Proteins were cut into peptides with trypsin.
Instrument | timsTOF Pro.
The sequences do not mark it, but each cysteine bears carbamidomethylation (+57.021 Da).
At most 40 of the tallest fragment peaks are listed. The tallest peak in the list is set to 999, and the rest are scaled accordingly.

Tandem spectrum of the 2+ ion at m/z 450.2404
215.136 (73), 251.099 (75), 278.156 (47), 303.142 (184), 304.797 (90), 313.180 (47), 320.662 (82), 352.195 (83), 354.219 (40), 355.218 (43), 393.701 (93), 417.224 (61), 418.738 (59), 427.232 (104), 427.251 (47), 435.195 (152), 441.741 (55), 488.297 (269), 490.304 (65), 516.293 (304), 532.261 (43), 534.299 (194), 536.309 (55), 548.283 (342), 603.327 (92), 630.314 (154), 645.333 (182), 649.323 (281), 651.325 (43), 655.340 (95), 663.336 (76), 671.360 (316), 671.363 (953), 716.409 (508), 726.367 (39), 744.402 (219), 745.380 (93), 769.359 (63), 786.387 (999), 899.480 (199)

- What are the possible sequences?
  IDYRPVH, 95%

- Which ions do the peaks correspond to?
  - 786.387: y6
- 671.363: y5
- 716.409: a6
- 548.283: b4
- 516.293: internal YRPV
- 744.402: b6
- 645.333: b5
- 435.195: internal DYR
- 393.701: y6²⁺
- 352.195: y3
- 769.359: y6-NH3
- 417.224: internal YRP